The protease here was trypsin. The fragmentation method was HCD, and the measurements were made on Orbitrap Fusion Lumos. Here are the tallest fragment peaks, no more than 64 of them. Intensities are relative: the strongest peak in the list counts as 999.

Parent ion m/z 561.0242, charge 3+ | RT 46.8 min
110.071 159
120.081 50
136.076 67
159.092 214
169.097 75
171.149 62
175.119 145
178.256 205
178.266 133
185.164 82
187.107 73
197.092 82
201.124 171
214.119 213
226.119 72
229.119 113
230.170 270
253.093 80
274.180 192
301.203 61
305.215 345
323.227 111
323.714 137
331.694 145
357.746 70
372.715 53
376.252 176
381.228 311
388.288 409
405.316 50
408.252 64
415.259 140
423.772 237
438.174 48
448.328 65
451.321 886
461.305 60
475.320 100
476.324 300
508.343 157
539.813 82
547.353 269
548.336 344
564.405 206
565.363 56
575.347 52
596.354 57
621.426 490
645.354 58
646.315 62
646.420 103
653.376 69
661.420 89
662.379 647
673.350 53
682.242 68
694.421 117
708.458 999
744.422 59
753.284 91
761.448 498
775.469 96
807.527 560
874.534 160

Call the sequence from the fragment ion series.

The precursor, m/z 561.0242 with charge state 3+, has neutral mass 1680.051 Da.

y ions in order from the C-terminus, measured from water plus a proton (19.018):
y1 451.321: +432.303 = K(+304.21)
y2 564.405: +113.084 = L/I
y3 621.426: +57.021 = G
y4 708.458: +87.032 = S
y5 807.527: +99.069 = V
MH+ minus the last y ion: 873.53 = an open gap

Reading from the N-terminal end, the b series starts at a proton (1.007):
b2 214.119: +213.112 = perhaps G + R, or N + V (order unknown)
b3 646.420: +432.301 = K(+304.21)
b4 761.448: +115.028 = D
b5 874.534: +113.086 = L/I

So far the sequence reads <213.112>K[TMTpro]DLVSGLK[TMTpro], with masses in place of the unread parts. Mass does not tell L from I, so L stands for either.

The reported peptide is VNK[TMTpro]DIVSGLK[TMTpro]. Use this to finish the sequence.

- VN: calculated 213.111, observed 213.112
Total: 1680.043 Da calculated, 1680.051 Da from the precursor.

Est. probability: 0.99
Fragment assignments: int VS-H2O at 169.097 | int VS at 187.107 | b2-NH3 at 197.092 | int DI-CO at 201.124 | b2 at 214.119 | int DI at 229.119 | tag ion at 305.215 | b3^2+ at 323.714 | b4-NH3^2+ at 372.715 | b4^2+ at 381.228 | y1 at 451.321 | int NK[TMTpro] at 547.353 | int K[TMTpro]D at 548.336 | y2 at 564.405 | y3 at 621.426 | b3 at 646.420 | int K[TMTpro]DI at 661.420 | int NK[TMTpro]D at 662.379 | y4 at 708.458 | b4-NH3 at 744.422 | b4 at 761.448 | int NK[TMTpro]DI at 775.469 | y5 at 807.527 | b5 at 874.534